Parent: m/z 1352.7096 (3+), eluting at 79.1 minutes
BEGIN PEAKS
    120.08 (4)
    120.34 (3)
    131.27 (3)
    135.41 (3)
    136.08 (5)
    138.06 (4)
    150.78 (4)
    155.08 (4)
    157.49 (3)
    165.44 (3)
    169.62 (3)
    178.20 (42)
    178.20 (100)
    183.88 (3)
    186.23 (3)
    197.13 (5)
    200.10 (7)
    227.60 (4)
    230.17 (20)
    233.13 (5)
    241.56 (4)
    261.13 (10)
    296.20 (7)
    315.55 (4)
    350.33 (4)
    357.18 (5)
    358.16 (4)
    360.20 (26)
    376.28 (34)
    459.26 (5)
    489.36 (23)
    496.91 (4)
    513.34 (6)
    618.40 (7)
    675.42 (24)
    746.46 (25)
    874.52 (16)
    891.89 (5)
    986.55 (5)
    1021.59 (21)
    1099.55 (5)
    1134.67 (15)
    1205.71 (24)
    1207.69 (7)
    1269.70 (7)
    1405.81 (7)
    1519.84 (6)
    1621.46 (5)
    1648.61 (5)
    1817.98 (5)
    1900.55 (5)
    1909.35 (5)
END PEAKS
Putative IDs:
- M(ox)LVVLLQANRDPDTAIDDAQVELDAQALFQAGELK(tmt), probability 0.90
Mods: oxidation on M1 and a TMT 6/10/11-plex tag on K35
Chemical formula: C174[13C]4H292N45[15N]O59S
Calculated monoisotopic mass: 4055.1088 Da
Precursor mass error: -0.5 ppm
Explained intensity: 54%
Cleavages seen: 14 of 34
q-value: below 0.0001
Species: Mus musculus
Measured neutral mass: 4055.107 Da
Fragment ions:
- imm. F, 120.08
- b(2)-CH4SO, 197.13
- int. QA, 200.10
- whole tag, 230.17
- a(2), 233.13
- b(2), 261.13
- b(3)-CH4SO, 296.20
- int. QVE, 357.18
- int. ELD, 358.16
- b(3), 360.20
- y(1), 376.28
- b(4), 459.26
- y(2), 489.36
- y(3), 618.40
- y(4), 675.42
- y(5), 746.46
- y(6), 874.52
- y(7), 1021.59
- y(8), 1134.67
- y(9), 1205.71
- b(11), 1269.70
- y(12), 1519.84
- b(17)-CH4SO, 1817.98

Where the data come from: Organism: Mus musculus. The sample: run type: fraction series; material: liver; genotype: Hlcs floxed; time: 24 h fasted; tmt mix: eGFP-injected control and iCre-injected Hlcs liver knockout; fraction: 13. Cleavage enzyme: trypsin. How were the spectra acquired? On Orbitrap Fusion Lumos, using HCD.